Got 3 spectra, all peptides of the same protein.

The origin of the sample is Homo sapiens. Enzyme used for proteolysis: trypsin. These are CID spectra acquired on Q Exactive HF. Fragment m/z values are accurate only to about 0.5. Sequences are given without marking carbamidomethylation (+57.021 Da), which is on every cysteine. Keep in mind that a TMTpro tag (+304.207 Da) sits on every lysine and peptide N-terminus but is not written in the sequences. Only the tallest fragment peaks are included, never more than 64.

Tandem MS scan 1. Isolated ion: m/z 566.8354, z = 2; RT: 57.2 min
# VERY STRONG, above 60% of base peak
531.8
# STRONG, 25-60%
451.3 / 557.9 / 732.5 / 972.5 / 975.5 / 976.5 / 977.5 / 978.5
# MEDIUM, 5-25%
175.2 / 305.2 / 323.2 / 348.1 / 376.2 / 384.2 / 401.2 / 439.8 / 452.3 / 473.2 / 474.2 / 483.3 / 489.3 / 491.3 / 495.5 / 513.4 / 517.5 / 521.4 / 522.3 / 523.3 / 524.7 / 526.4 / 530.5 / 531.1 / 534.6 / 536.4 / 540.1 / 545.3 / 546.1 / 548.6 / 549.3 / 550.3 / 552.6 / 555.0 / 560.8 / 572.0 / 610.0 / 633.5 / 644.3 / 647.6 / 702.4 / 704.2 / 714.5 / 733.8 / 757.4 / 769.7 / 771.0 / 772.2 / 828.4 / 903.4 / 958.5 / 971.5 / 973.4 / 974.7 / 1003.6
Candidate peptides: {"AIGSVPER": "very strong"}
What each peak is: 175.2 = y1+, 401.2 = y3+, 644.3 = y6+, 757.4 = y7+, 376.2 = b1+, 489.3 = b2+, 633.5 = b4+, 732.5 = b5+, 958.5 = b7+, 384.2 = y3-NH3+, 483.3 = y4-NH3+, 714.5 = b5-H2O+, 348.1 = a1+, 557.9 = precursor-H2O++

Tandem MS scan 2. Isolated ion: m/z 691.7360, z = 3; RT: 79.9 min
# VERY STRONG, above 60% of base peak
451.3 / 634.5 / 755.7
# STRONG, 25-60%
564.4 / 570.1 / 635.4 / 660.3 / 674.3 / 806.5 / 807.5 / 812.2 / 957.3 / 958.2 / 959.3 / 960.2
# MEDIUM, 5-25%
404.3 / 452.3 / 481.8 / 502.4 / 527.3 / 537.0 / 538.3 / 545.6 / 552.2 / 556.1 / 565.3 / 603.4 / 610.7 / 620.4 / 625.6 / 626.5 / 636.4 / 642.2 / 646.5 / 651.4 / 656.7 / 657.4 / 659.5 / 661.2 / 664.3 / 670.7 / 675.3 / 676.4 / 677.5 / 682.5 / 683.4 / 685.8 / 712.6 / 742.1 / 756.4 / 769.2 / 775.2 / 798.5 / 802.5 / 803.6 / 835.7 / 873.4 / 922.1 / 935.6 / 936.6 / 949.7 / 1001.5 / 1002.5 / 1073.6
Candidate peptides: {"VAQAQAQHELEIK": "very strong"}
What each peak is: 451.3 = y1+, 564.4 = y2+, 806.5 = y4+, 935.6 = y5+, 537.0 = y6++, 835.7 = y12++, 404.3 = b1+, 603.4 = b3+, 674.3 = b4+, 802.5 = b5+, 1001.5 = b7+, 570.1 = b8++, 634.5 = b9++, 755.7 = b11++, 812.2 = b12++, 685.8 = precursor-H2O+++, 452.3 = y1+ M+1, 565.3 = y2+ M+1, 807.5 = y4+ M+1, 936.6 = y5+ M+1, 1002.5 = b7+ M+1

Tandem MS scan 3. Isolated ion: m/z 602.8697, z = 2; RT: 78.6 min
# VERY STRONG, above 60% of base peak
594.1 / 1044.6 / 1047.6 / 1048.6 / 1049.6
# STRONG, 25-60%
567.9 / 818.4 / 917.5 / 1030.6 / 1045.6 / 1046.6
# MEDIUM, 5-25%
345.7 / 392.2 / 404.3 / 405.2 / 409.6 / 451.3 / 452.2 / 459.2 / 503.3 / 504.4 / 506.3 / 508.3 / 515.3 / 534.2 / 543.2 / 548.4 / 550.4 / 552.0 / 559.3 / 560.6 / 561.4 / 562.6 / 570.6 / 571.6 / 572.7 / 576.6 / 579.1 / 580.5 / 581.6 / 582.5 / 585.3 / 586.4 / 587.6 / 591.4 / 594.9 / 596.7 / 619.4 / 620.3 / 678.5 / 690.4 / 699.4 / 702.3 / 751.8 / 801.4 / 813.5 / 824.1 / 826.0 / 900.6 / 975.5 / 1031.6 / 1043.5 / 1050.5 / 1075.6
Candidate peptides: {"SNLAQVIR": "very strong"}
What each peak is: 515.3 = y4+, 586.4 = y5+, 699.4 = y6+, 813.5 = y7+, 392.2 = b1+, 506.3 = b2+, 619.4 = b3+, 690.4 = b4+, 818.4 = b5+, 917.5 = b6+, 1030.6 = b7+, 801.4 = b5-NH3+, 900.6 = b6-NH3+, 591.4 = a3+, 594.1 = precursor-H2O++, 620.3 = b3+ M+1, 1031.6 = b7+ M+1

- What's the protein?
  Centrosomal protein of 131 kDa (CEP131, Q9UPN4).

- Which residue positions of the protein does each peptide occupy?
  AIGSVPER (6-13), VAQAQAQHELEIK (666-678), SNLAQVIR (994-1001).

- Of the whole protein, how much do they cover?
  A total of 29 of 1083 residues (3%).